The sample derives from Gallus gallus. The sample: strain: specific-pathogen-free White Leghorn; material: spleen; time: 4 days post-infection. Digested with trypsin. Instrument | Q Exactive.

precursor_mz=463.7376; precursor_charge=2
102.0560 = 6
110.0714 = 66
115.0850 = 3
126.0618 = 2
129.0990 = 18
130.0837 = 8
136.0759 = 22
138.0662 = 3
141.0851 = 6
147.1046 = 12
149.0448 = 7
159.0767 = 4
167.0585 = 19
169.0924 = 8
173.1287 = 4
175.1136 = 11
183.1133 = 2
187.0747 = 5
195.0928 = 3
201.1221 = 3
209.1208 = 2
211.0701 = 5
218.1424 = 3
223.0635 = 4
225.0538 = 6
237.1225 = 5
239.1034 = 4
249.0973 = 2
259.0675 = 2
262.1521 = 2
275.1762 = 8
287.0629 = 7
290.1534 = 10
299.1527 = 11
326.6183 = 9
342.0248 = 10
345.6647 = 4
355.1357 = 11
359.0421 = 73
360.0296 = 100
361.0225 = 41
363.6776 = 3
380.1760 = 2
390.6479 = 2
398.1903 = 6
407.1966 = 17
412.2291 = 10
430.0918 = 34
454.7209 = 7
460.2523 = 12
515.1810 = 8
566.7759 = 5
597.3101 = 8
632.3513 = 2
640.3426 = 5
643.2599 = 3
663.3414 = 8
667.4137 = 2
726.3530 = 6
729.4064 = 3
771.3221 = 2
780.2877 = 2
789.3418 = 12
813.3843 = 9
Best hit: ISEHTPSR (prob. 99%)
Modifications: none; Formula: C38H63N13O14; Calculated monoisotopic mass: 925.4617 Da; Error: -1.2 ppm; Share of listed intensity explained: 22%; Source protein: Fructose-bisphosphate aldolase (ALDOA, A0A8V0X7U8); Observed mass: 925.461 Da; Residues the ladder does not order: T5-P6, S7-R8
Assigned peaks: y2 at 262.1521; y4 at 460.2523; y5 at 597.3101; y6 at 726.3530; y6²⁺ at 363.6776; y7 at 813.3843; y7²⁺ at 407.1966; b2 at 201.1221; y5-H2O²⁺ at 290.1534; y7-H2O²⁺ at 398.1903; b2-H2O at 183.1133; a2 at 173.1287; imm. E at 102.0560; imm. H at 110.0714
Likely co-fragmented peptide: HC(mmts)LDHGAK (2+, m/z 463.70): b2 at 287.0629; y4 at 412.2291; y6 at 640.3426; b7 at 780.2877; y7 at 789.3418